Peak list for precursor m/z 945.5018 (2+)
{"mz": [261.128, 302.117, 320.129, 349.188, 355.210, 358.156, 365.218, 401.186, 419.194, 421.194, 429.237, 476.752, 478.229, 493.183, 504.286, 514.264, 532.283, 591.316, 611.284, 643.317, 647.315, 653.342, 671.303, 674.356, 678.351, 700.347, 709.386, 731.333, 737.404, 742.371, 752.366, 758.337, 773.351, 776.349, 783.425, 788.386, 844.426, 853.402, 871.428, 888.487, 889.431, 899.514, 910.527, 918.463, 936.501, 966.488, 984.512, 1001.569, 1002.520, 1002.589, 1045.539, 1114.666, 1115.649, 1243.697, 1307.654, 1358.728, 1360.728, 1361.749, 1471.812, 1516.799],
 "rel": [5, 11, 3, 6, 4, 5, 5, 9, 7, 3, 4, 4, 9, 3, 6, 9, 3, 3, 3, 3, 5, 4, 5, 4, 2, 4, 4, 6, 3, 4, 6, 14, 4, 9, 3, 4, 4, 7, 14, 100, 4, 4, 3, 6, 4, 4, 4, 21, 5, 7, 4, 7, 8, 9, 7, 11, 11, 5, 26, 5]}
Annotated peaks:
302.117 b3-H2O
320.129 b3
349.188 y3
401.186 b4-H2O
419.194 b4
429.237 internal TVLD
478.229 y4
504.286 a5
514.264 b5-H2O
532.283 b5
591.316 y5
647.315 b6
678.351 y6
758.337 b7-H2O
776.349 b7
871.428 b8-H2O
888.487 y8
889.431 b8
936.501 p-H2O^2+
984.512 b9-H2O
1001.569 y9
1002.520 b9
1114.666 y10
1243.697 y11
1358.728 y12
1471.812 y13
Ranking:
#1 SMTVLDELLPISIEMAK, probability 0.99
Modified residues: none
Formula: C83H144N18O27S2
Precursor mass error: +0.0 ppm
Share of listed intensity explained: 66%
Specificity: one end was not made by the enzyme
Stretches of unproven order: S1-T3, P10-I11, M15-K17

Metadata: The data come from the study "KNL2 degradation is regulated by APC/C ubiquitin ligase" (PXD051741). Source organism: Arabidopsis thaliana. GS-tagged KNL2 was affinity-purified on IgG magnetic beads from PSB-D cell extracts, separated by SDS-PAGE, and the gel lanes were sliced and digested in-gel with trypsin. Peptides were run on a C18 nanoLC coupled to a maXis plus UHR-QTOF with DDA and CID. The sample: extract: IgG bead affinity purification, in-gel tryptic digest. Proteolysis was carried out with trypsin. Instrument of acquisition: maXis.